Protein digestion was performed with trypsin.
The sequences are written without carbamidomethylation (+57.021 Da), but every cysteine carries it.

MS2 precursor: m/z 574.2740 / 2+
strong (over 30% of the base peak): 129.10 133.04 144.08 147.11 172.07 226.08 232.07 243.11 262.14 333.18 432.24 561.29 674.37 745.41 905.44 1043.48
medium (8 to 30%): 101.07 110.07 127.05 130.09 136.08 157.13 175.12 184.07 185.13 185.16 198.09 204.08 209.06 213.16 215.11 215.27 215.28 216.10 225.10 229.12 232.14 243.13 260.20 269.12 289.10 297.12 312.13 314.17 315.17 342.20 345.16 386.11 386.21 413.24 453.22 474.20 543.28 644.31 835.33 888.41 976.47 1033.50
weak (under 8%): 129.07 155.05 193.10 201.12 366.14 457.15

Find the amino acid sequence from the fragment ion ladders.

The precursor ion (m/z 574.2740, charge 2+) has a neutral mass of 1146.533 Da.

y ladder (C-terminus first), start = water + proton (19.018):
y1 147.11: +128.09 = K
y2 262.14: +115.03 = D
y3 333.18: +71.04 = A
y4 432.24: +99.06 = V
y5 561.29: +129.05 = E
y6 674.37: +113.08 = L/I
y7 745.41: +71.04 = A
y8 905.44: +160.03 = C(+57.02)
y9 976.47: +71.03 = A
y10 1033.50: +57.03 = G
Remaining mass between the last y ion and MH+: 114.04 = N

b-ion series, N-terminus onward, starting at 1.007 (a proton):
b2 172.07: +171.06 = a gap (could be G + N, in either order)
b3 243.11: +71.04 = A

The peptide matched here is NGACAIEVADK; its mass is calculated as 1146.534 Da. The steps do not tell L from I, so the letters chosen there are not shown by the ladders.

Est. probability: 99%
Marked peaks: 905.44: y8, 172.07: b2, 745.41: y7, 674.37: y6, 243.11: b3, 333.18: y3, 561.29: y5, 226.08: b3-NH3, 432.24: y4, 129.10: y1-H2O, 262.14: y2, 133.04: imm C(cam), 147.11: y1, 144.08: a2, 232.07: int AC, 345.16: int CAI, 474.20: int CAIE, 130.09: y1-NH3, 314.17: int AIE, 976.47: y9, 543.28: y5-H2O, 185.13: int AI, 243.13: int IE, 204.08: int AC-CO, 453.22: y8++, 1033.50: y10, 215.11: a3, 315.17: y3-H2O, 225.10: b3-H2O, 413.24: int AIEV, 289.10: int GAC, 342.20: int IEV, 157.13: int AI-CO, 101.07: int GA-CO, 386.11: b4-NH3, 888.41: y8-NH3, 229.12: int EV, 129.07: int GA, 201.12: int EV-CO, 155.05: b2-NH3, 457.15: b5-NH3